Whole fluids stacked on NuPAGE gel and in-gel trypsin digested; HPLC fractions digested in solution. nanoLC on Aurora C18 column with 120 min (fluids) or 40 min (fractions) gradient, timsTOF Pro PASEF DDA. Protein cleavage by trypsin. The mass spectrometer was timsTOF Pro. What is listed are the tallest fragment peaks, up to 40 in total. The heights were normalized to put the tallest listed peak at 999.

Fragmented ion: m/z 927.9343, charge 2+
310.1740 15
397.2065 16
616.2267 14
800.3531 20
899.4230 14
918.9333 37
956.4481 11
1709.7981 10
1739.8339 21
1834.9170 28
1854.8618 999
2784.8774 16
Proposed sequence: DRDNDIAVTNC[+57.0215]ALSYK
Confidence: very likely
Mods: carbamidomethylation on C11
Chemical formula: C76H123N23O29S
Theoretical neutral mass: 1853.8578 Da
Intensity explained: 95%
Cleavages seen: 6 of 15
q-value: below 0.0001
Order not shown by the fragments: R2-D5, I6-A7, T9-L13, Y15-K16
Annotation: [(310.1740, "y2"), (397.2065, "y3"), (956.4481, "y8"), (1739.8339, "y15"), (616.2267, "b5"), (800.3531, "b7"), (899.4230, "b8"), (918.9333, "p-H2O++"), (1854.8618, "p")]